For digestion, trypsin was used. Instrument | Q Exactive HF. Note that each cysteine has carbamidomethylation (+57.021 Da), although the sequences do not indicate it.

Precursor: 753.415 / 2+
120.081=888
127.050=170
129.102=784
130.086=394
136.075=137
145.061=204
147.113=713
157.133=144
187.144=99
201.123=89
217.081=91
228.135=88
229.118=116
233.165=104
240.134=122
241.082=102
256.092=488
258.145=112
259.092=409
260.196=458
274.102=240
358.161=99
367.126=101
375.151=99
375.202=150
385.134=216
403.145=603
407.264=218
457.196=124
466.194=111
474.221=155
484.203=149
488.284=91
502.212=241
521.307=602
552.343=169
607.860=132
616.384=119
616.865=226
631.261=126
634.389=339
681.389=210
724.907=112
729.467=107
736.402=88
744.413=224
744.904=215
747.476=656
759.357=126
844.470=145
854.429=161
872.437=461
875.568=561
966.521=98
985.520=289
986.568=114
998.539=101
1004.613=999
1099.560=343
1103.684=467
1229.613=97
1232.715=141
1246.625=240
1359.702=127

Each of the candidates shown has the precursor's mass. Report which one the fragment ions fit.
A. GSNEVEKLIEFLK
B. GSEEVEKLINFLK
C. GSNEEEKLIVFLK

Result: B, GSEEVEKLINFLK. The b and y ion matches total 9 for A, 25 for B and 9 for C.

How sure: firm
Matched peaks: 147.113 y1+; 260.196 y2+; 407.264 y3+; 521.307 y4+; 634.389 y5+; 747.476 y6+; 875.568 y7+; 1004.613 y8+; 1103.684 y9+; 552.343 y9++; 1232.715 y10+; 616.865 y10++; 681.389 y11++; 724.907 y12++; 145.061 b2+; 274.102 b3+; 403.145 b4+; 502.212 b5+; 631.261 b6+; 759.357 b7+; 872.437 b8+; 985.520 b9+; 1099.560 b10+; 1246.625 b11+; 1359.702 b12+; 129.102 y1-H2O+; 130.086 y1-NH3+; 607.860 y10-H2O++; 127.050 b2-H2O+; 256.092 b3-H2O+; 385.134 b4-H2O+; 484.203 b5-H2O+; 854.429 b8-H2O+; 1229.613 b11-NH3+; 375.151 a4+; 474.221 a5+; 744.413 precursor-H2O++; 744.904 precursor-NH3++; 201.123 internal EV-CO; 217.081 internal SE; 228.135 internal IN; 229.118 internal EV; 240.134 internal EK-H2O; 241.082 internal EE-H2O; 258.145 internal EK; 259.092 internal EE; 358.161 internal EEV; 375.202 internal INF; 488.284 internal LINF; 120.081 imm F